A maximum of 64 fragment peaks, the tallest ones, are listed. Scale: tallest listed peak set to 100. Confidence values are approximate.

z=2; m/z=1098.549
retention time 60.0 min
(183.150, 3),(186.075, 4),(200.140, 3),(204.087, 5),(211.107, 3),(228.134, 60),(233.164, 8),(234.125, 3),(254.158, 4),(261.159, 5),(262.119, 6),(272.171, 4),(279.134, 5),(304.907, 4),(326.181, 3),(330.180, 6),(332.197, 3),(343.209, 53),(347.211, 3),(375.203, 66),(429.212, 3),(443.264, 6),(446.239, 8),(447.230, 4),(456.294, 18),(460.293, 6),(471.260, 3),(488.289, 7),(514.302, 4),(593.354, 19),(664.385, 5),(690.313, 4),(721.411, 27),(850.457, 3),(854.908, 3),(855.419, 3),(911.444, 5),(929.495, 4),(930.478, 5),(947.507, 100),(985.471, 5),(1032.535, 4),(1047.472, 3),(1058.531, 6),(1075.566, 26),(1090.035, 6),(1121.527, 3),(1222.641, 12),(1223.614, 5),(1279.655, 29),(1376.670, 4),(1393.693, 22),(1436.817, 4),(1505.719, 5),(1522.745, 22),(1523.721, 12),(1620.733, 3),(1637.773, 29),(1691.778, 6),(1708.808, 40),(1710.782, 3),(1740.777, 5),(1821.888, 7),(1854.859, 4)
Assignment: LNFIADENGFQPEGAHLPRA, secure
Monoisotopic mass: 2195.0760 Da | Intensity explained: 87% | Bonds covered: 16 of 19 | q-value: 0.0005 | Protein: Uncharacterized protein (HERILL_LOCUS6153, A0A7R8ULQ6) | Taxon: Hermetia illucens | Neutral mass: 2195.083 Da | Residues whose order the peaks leave open: L1-N2, P18-A20
Assigned peaks: 343.209 [y3 +PRA], 456.294 [y4 +L], 593.354 [y5 +H], 664.385 [y6 +A], 721.411 [y7 +G], 850.457 [y8 +E], 947.507 [y9 +P], 1075.566 [y10 +Q], 1222.641 [y11 +F], 1279.655 [y12 +G], 1393.693 [y13 +N], 1522.745 [y14 +E], 1637.773 [y15 +D], 1708.808 [y16 +A], 854.908 [y16++], 1821.888 [y17 +I], 911.444 [y17++], 228.134 [b2 +LN], 375.203 [b3 +F], 488.289 [b4 +I], 1121.527 [b10], 326.181 [y3-NH3], 929.495 [y9-H2O], 930.478 [y9-NH3], 1058.531 [y10-NH3], 1376.670 [y13-NH3], 1505.719 [y14-NH3], 1620.733 [y15-NH3], 1691.778 [y16-NH3], 211.107 [b2-NH3], 471.260 [b4-NH3], 200.140 [a2], 347.211 [a3], 460.293 [a4], 1090.035 [parent-NH3++], 233.164 [int FI-CO], 234.125 [int NF-CO], 261.159 [int FI], 262.119 [int NF], 332.197 [int FIA], 446.239 [int NFIA]

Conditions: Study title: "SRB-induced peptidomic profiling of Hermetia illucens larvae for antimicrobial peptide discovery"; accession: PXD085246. Taxon: Hermetia illucens. Recorded for this sample: material: whole larvae; time: fifth-instar larvae, 24 h after challenge; treatment: untreated control; extract: 8 M urea lysate, ultrafiltration filtrate (peptides). Protease treatment was omitted before the peptides were measured. Data were collected with HCD fragmentation on Q Exactive HF-X.